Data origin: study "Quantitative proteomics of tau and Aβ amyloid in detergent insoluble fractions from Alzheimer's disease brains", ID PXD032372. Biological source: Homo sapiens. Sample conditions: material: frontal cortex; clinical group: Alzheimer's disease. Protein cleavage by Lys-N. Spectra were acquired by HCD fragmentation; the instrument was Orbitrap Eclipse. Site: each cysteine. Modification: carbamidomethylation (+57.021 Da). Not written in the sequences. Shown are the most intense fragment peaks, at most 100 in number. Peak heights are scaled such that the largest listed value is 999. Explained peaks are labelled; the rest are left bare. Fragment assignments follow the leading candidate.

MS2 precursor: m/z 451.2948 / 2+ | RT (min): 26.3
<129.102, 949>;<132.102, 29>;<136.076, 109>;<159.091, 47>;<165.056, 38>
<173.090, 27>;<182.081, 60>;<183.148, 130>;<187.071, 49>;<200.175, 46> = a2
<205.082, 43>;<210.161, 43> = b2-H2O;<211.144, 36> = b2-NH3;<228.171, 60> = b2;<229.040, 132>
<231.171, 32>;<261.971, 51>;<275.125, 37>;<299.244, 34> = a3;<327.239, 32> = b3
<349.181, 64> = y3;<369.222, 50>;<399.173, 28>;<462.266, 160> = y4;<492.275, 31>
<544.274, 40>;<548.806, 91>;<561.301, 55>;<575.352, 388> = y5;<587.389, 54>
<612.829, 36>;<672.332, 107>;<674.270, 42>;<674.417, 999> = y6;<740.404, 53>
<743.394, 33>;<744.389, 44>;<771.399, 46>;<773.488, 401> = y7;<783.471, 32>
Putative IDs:
- KVVLISRS (almost certain, 99%)
Modified residues: none | Molecular formula: C40H76N12O11 | Matched intensity: 48% | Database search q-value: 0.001 | From protein: Very-long-chain 3-oxoacyl-CoA reductase (HSD17B12, Q53GQ0) | Protein positions: 76-83 | Protein's organism: Homo sapiens | Residues the ladder does not order: S6-S8